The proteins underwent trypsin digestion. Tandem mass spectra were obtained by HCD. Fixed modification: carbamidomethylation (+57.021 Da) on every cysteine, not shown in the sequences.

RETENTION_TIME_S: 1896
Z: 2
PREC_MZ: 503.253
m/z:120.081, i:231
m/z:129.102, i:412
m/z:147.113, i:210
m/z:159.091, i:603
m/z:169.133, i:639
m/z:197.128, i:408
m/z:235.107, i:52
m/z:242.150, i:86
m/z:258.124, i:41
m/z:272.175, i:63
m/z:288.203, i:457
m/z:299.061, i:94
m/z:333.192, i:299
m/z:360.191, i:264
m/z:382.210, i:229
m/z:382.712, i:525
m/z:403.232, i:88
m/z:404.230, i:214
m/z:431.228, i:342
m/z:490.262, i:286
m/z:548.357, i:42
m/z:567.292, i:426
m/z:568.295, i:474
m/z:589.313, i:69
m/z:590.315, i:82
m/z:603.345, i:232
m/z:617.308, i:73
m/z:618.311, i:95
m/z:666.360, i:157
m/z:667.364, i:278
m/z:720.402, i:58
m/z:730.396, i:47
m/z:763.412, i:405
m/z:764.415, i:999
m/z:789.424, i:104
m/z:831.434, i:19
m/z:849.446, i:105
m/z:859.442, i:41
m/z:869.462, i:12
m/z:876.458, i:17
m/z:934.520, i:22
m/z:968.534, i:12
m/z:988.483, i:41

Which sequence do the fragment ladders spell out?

Charge 2+ and m/z 503.253 put the neutral mass of the precursor at 1004.491 Da.

The y series is read from the C-terminus and starts from water plus a proton (19.018):
y2 288.203: +269.185 = a gap, perhaps L/I + R
y3 403.232: +115.029 = D
y4 490.262: +87.030 = S
y5 603.345: +113.083 = L/I
y6 789.424: +186.079 = W
y7 876.458: +87.034 = S
The last y ion falls 129.04 short of MH+, which corresponds to E

Together the steps give ESWLSD[269.185 Da], with each open stretch written as its mass. L stands for leucine or isoleucine, which have the same mass.

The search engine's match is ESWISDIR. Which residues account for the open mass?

- IR: calculated 269.185, observed 269.185
Total: 1004.493 Da calculated, 1004.491 Da from the precursor.

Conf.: secure
Ions assigned: 159.09 (immonium W), 288.20 (y2), 403.23 (y3), 490.26 (y4), 603.35 (y5), 789.42 (y6), 876.46 (y7)